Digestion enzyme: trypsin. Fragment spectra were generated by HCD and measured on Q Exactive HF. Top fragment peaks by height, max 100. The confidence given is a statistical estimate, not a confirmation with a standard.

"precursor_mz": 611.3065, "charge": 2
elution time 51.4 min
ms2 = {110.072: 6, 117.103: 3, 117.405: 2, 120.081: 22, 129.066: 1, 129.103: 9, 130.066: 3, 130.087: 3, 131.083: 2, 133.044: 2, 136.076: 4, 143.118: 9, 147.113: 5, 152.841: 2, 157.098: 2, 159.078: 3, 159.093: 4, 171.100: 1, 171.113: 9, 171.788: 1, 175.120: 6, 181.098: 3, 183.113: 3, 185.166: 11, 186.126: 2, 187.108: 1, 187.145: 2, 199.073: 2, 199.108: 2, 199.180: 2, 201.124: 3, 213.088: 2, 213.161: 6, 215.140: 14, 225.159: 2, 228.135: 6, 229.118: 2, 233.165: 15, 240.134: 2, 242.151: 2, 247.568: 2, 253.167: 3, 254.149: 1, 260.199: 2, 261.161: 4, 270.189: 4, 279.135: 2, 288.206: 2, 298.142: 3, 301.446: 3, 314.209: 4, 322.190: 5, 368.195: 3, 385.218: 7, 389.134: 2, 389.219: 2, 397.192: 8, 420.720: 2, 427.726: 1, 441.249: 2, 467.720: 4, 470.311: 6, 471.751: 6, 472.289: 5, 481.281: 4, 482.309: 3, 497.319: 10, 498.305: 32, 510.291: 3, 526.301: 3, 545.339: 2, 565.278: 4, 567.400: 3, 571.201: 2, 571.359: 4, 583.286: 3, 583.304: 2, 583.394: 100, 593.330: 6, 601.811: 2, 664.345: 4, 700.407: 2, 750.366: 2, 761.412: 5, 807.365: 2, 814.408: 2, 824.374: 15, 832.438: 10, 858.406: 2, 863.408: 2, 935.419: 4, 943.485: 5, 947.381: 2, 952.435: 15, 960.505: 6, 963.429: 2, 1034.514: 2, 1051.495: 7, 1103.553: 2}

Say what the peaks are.
175.120: y1 +R
322.190: y2 +F
565.278: y4 +NE
664.345: y5 +V
824.374: y6 +C(cam)
952.435: y7 +Q
1051.495: y8 +V
171.113: b2 +GI
807.365: y6-NH3
935.419: y7-NH3
467.720: y7-H2O++
143.118: a2
120.081: imm. F
133.044: imm. C(cam)

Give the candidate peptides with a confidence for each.
#1 GIVQC(cam)VNEFR - 0.99